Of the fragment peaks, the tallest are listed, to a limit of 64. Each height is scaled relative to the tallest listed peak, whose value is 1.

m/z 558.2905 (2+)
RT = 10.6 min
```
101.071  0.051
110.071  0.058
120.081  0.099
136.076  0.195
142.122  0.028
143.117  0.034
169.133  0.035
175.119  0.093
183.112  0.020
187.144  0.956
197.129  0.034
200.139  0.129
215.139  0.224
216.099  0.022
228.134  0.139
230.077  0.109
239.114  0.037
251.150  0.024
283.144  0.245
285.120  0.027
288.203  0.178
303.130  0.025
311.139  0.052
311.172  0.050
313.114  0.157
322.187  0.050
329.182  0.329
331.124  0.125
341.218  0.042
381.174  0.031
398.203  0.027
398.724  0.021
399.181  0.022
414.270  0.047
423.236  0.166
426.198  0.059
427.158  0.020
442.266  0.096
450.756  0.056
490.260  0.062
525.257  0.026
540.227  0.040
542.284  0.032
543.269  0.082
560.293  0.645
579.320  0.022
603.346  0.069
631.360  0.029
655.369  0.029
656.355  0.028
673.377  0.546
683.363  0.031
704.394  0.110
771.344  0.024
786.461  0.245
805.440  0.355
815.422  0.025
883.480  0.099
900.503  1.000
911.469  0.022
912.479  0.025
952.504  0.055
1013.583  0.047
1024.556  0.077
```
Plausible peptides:
1. YFTTLSDLR | almost certain, 99%
Elemental formula: C51H78N12O16 | Calculated mass: 1114.5659 Da | Share of listed intensity explained: 19% | Cleavages seen: 7 of 8 | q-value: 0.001 | Order not fixed by the main ion series: S6-D7
Labelled peaks:
ion	m/z
y1	175.119
y2	288.203
y4	490.260
y5	603.346
y6	704.394
y7	805.440
y8	952.504
b2	311.139
a2	283.144
imm F	120.081
imm Y	136.076

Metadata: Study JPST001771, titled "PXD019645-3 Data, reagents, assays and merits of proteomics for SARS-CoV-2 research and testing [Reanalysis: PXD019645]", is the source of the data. Sample conditions: material: cells. Digestion: trypsin. Analysis was carried out on Orbitrap Fusion Lumos.